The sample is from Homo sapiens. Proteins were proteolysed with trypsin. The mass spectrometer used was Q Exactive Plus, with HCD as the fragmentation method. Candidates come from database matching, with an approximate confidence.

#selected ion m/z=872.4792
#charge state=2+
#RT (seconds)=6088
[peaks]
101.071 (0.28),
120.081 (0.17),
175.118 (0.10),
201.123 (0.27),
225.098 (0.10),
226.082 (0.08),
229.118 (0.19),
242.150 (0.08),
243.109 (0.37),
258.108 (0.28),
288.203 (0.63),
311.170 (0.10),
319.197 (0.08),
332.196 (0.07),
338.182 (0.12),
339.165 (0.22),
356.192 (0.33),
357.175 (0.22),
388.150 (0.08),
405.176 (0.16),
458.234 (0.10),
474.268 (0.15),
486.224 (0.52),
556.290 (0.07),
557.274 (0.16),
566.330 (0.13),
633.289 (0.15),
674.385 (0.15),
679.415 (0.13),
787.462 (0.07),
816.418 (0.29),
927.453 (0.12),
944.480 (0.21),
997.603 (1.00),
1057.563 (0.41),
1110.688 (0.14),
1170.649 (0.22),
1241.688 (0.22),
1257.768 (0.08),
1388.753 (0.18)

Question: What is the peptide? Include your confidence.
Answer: QNLFAIIQGGLDADLR (very likely, 90%)

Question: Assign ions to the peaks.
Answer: 175.118 y1 +R | 288.203 y2 +L | 474.268 y4 +AD | 816.418 y8 | 944.480 y9 +Q | 1057.563 y10 +I | 1170.649 y11 +I | 1241.688 y12 +A | 1388.753 y13 +F | 243.109 b2 +QN | 356.192 b3 +L | 927.453 y9-17 | 225.098 b2-18 | 226.082 b2-17 | 338.182 b3-18 | 339.165 b3-17 | 556.290 b5-18 | 557.274 b5-17 | 101.071 a1 | 242.150 internal IQ | 332.196 internal LFA | 120.081 immonium F
Looks chimeric with: DLQEFIPLINQITAK (2+), giving 229.118 b2 | 319.197 y3 | 357.175 b3 | 633.289 b5 | 674.385 y6 | 787.462 y7 | 997.603 y9 | 1110.688 y10